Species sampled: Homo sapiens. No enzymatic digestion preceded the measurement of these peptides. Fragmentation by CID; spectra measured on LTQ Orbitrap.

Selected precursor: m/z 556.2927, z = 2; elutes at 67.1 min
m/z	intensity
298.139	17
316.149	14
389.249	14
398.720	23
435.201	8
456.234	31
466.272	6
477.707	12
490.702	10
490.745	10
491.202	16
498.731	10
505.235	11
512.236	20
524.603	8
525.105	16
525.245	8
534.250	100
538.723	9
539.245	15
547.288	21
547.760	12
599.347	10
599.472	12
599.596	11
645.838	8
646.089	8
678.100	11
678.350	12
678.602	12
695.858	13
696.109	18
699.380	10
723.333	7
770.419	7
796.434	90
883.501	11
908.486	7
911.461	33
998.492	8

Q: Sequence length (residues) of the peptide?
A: Residues: 9.

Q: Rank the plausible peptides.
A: LSDPFYRTL 0.99

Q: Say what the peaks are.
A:
b3-H2O	298.139
b3	316.149
y3	389.249
y6++	398.720
y7++	456.234
b8++	490.745
p-H2O++	547.288
y5	699.380
b6	723.333
y6	796.434
y7	911.461
y8	998.492

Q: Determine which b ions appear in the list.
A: b3, b6 and b8.

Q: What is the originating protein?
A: Myotubularin-related protein 13 (SBF2, Q86WG5), residues 1427 to 1435; it is shared, with other genes numbering 1.

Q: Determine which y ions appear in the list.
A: y3, y5, y6, y7 and y8.

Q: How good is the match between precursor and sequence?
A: m/z calculated: 556.2928. Resulting error: -0.1 ppm.